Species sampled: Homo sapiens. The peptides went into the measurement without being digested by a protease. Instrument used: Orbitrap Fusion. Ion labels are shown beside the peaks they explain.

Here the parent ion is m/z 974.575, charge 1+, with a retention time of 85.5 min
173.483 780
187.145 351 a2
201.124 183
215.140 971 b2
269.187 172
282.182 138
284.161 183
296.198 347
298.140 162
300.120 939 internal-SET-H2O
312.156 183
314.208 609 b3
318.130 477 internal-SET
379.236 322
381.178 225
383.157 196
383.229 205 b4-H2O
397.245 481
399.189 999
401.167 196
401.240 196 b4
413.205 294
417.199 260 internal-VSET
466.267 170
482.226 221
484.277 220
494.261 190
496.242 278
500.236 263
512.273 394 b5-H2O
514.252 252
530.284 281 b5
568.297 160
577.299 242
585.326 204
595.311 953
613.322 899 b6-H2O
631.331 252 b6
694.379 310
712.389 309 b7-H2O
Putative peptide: TLVSETVLL
How sure: 0.99
Modifications: none; Matched intensity: 42%; Bonds covered: 5 of 8; Organism: Homo sapiens; Precursor neutral mass: 973.568 Da; Residues whose order the peaks leave open: T1-L2, V7-L9